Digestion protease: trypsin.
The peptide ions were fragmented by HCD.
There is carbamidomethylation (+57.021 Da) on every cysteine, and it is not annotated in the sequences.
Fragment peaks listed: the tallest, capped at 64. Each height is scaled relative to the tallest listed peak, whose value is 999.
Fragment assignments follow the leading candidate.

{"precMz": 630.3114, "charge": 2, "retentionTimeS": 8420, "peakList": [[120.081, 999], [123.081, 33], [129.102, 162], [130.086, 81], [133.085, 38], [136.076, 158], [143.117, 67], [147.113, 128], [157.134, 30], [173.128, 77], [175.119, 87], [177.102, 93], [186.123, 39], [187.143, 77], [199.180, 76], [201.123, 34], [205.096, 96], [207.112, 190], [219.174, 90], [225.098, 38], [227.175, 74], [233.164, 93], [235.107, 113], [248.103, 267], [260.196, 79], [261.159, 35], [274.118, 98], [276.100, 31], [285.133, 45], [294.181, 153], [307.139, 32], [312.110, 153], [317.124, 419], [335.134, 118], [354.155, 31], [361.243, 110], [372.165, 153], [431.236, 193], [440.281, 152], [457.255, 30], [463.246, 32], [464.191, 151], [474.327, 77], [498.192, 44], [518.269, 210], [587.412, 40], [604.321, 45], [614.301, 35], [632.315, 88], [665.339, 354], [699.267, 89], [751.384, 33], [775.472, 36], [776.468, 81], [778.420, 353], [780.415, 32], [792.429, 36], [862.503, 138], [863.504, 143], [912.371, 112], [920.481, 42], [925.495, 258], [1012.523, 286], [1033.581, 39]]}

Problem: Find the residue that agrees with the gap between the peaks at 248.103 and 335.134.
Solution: The two peaks differ by 87.031; this matches serine (S), residue mass 87.032.

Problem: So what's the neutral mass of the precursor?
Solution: That works out to 1258.608 Da: (m/z − 1.00728) × 2.

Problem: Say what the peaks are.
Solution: 120.081 (imm. F) | 129.102 (y(1)-18) | 130.086 (y(1)-17) | 147.113 (y(1)) | 207.112 (internal FS-28) | 225.098 (internal SH) | 233.164 (internal FL-28) | 235.107 (internal FS) | 248.103 (b(2)) | 261.159 (internal FL) | 285.133 (internal HF) | 294.181 (y(2)) | 307.139 (a(3)) | 317.124 (b(3)-18) | 335.134 (b(3)) | 354.155 (internal FSH-18) | 372.165 (internal FSH) | 431.236 (y(3)) | 463.246 (y(7)^2) | 464.191 (b(4)-18) | 518.269 (y(4)) | 665.339 (y(5)) | 778.420 (y(6)) | 925.495 (y(7)) | 1012.523 (y(8))

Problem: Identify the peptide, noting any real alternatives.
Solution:
1) [+43.0058]-GFSFLFSHFK: 99%